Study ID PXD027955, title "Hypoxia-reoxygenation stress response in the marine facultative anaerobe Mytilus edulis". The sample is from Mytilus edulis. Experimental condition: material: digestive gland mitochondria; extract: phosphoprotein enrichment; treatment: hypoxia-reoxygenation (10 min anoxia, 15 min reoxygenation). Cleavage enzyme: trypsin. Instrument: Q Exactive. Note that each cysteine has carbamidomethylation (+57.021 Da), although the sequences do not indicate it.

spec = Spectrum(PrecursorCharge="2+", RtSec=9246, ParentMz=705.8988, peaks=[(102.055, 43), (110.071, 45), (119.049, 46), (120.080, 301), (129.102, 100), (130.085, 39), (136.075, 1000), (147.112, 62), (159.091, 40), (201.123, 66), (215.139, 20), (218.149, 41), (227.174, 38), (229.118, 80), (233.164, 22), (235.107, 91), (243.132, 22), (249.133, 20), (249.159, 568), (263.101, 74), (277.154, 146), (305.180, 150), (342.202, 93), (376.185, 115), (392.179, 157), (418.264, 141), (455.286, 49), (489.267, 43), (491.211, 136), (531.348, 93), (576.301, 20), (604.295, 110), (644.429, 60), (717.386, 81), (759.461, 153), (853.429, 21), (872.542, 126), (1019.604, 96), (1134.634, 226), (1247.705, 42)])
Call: YLDFLDILLSAK
Posterior probability: 0.99
Modified residues: none
Elemental formula: C68H107N13O19
Precursor mass error: +1.7 ppm
Share of listed intensity explained: 90%
Backbone bonds with an ion: 11 of 11
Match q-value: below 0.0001
Neutral mass: 1409.783 Da
Residues the ladder does not order: none
Assigned peaks: 147.112 = y1, 218.149 = y2, 305.180 = y3, 418.264 = y4, 531.348 = y5, 644.429 = y6, 759.461 = y7, 872.542 = y8, 1019.604 = y9, 1134.634 = y10, 1247.705 = y11, 277.154 = b2, 392.179 = b3, 129.102 = y1-H2O, 130.085 = y1-NH3, 201.123 = y2-NH3, 249.159 = a2, 227.174 = internal IL, 229.118 = internal LD, 235.107 = internal DF-CO, 263.101 = internal DF, 342.202 = internal LDI, 376.185 = internal LDF, 455.286 = internal LDIL, 489.267 = internal LDFL, 491.211 = internal DFLD, 120.080 = immonium F, 136.075 = immonium Y